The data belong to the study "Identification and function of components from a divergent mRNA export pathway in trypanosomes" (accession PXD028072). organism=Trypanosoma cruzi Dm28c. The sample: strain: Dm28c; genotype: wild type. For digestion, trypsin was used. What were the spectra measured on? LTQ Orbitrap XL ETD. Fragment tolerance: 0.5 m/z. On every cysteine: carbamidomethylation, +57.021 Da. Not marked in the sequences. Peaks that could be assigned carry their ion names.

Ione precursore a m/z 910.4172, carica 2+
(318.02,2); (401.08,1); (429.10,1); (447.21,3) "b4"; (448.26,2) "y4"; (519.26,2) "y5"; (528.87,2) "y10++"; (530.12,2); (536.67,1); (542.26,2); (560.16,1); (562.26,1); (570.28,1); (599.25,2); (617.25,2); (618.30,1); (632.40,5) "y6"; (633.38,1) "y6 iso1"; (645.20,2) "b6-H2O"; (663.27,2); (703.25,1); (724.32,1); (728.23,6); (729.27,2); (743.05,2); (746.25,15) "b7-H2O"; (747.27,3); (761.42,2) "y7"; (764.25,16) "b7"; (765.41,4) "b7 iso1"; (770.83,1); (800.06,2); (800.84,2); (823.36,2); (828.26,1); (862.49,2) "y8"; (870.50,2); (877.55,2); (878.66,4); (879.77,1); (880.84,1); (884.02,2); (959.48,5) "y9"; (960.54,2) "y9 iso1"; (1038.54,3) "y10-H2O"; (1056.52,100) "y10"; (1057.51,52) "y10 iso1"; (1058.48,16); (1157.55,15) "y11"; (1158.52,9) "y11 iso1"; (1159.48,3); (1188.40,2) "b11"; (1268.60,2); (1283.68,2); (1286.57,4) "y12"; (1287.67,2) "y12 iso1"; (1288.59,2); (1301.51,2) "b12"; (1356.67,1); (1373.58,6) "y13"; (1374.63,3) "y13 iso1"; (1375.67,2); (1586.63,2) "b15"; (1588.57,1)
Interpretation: MADESETPPTELADVSK 99%
Calculated mass: 1818.8193 Da
Precursor error: +0.3 ppm
Intensity explained: 75%
Bonds covered: 11 of 16
Neutral mass: 1818.820 Da
Order not fixed by the main ion series: M1-E4, D14-V15, S16-K17